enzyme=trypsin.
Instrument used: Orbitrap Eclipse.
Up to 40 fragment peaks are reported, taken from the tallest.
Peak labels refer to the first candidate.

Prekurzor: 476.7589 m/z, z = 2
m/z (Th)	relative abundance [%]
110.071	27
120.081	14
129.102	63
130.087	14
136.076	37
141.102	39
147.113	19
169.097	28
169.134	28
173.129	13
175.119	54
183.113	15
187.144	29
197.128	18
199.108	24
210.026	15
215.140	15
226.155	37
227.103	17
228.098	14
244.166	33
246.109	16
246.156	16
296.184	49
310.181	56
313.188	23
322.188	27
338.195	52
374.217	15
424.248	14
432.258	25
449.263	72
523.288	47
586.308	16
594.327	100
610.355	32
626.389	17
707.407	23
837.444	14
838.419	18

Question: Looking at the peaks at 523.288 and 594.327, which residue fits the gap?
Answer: Gap 71.039: alanine (A), residue mass 71.037.

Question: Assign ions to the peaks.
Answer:
y_1 147.113
y_2 310.181
y_5 523.288
y_6 594.327
y_7 707.407
b_3 246.109
y_1-H2O 129.102
y_1-NH3 130.087
b_3-H2O 228.098
immonium Y 136.076

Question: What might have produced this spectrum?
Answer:
* SGTIAGGVYK (99%)

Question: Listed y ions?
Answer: y1, y2, y5, y6 and y7.

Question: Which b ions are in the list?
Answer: b3.

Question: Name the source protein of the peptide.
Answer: Probable conserved lipoprotein LpqO (lpqO, I6X9E2), residues 202 to 211.

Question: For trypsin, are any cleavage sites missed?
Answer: None.